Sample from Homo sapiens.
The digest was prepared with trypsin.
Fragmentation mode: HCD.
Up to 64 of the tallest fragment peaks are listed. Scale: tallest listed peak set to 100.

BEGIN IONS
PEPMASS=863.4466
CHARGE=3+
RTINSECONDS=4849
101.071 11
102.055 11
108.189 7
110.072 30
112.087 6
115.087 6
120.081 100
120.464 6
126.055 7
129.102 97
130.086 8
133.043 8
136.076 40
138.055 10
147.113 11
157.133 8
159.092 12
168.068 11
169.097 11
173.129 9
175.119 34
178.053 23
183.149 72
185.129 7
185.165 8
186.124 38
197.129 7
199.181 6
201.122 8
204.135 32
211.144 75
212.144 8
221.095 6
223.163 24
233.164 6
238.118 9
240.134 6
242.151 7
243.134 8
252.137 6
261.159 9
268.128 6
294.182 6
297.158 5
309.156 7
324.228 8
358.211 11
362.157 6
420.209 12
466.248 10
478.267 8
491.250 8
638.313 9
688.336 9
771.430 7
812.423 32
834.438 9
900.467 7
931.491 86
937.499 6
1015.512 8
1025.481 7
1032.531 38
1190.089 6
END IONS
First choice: IPLFNTDVDNLEGKTPPVFASEGK (confidence 0.99)
Modified residues: none; Molecular formula: C117H182N28O38; Monoisotopic mass: 2587.3170 Da; Mass error: +0.4 ppm; Explained intensity: 62%; Cleavages seen: 11 of 23; Taxon: Homo sapiens; Observed mass: 2587.318 Da; Order not fixed by the main ion series: I1-P2, F4-D9, N10-K14, P17-V18, S21-E22
Matched peaks:
102.055 → Imm-E
120.081 → Imm-F
129.102 → y1-H2O
130.086 → y1-NH3
147.113 → y1
183.149 → a2
186.124 → y2-H2O
197.129 → int(PV)
204.135 → y2
211.144 → b2
233.164 → int(LF-CO)
243.134 → int(LE)
261.159 → int(LF)
294.182 → int(PPV)
324.228 → b3
358.211 → int(PLF)
420.209 → y4
466.248 → y9 2+
491.250 → y5
638.313 → y6
688.336 → int(PLFNTD)
834.438 → y8
931.491 → y9
1015.512 → b9
1032.531 → y10